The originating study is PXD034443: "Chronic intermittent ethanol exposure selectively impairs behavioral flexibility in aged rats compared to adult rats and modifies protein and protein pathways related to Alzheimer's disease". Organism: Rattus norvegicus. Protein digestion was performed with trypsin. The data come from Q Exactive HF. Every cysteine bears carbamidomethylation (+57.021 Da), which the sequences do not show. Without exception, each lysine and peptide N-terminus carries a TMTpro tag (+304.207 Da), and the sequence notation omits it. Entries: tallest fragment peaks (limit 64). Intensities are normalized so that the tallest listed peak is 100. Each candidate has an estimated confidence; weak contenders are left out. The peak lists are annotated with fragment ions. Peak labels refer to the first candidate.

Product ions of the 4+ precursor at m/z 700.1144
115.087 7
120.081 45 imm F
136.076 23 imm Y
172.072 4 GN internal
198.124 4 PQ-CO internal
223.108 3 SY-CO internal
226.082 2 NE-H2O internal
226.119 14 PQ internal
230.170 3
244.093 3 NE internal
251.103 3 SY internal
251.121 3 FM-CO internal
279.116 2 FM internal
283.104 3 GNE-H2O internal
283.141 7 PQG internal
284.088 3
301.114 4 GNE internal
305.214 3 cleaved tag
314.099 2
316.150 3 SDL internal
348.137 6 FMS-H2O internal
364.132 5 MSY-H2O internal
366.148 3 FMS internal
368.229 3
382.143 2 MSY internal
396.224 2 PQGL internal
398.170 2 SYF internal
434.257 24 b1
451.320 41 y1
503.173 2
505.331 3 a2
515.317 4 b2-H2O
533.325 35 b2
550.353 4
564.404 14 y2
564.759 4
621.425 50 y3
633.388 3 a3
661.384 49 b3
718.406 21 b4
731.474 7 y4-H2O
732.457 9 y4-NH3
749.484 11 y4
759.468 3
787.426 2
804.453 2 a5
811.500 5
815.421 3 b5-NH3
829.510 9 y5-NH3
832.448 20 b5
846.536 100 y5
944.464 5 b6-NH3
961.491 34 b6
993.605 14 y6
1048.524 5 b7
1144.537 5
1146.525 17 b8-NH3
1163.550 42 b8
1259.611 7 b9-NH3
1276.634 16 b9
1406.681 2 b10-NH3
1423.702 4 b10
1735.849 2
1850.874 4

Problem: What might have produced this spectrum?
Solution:
- EVQGNESDLFMSYFPQGLK - 0.99